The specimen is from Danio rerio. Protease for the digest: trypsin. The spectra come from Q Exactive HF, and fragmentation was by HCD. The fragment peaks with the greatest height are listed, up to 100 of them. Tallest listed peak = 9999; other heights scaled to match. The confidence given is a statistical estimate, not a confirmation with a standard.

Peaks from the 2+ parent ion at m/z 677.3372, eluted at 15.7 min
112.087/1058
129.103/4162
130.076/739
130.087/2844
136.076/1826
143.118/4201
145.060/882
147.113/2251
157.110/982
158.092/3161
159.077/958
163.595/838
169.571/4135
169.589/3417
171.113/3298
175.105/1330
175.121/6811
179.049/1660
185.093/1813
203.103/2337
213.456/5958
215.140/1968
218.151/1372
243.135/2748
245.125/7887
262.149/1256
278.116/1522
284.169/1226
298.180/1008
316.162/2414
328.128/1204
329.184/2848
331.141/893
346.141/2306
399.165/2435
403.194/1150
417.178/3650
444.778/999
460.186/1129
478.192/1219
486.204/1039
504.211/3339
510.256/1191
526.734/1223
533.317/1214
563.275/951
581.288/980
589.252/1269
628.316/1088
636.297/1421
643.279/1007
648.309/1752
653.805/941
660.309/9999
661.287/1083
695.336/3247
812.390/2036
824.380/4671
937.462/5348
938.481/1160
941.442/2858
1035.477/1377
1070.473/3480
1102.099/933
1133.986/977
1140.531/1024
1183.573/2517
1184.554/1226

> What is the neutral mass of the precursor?
1352.660 Da, the result of (m/z minus 1.00728) times 2.

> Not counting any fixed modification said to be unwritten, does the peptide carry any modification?
The answer is no.

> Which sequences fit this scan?
AVLEENADDLHK - secure

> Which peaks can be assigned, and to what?
129.103: y1-H2O
130.087: y1-NH3
143.118: a2
147.113: y1
171.113: b2
284.169: y2
526.734: y9-H2O 2+
812.390: y7
824.380: b8-H2O
941.442: y8
1070.473: y9
1183.573: y10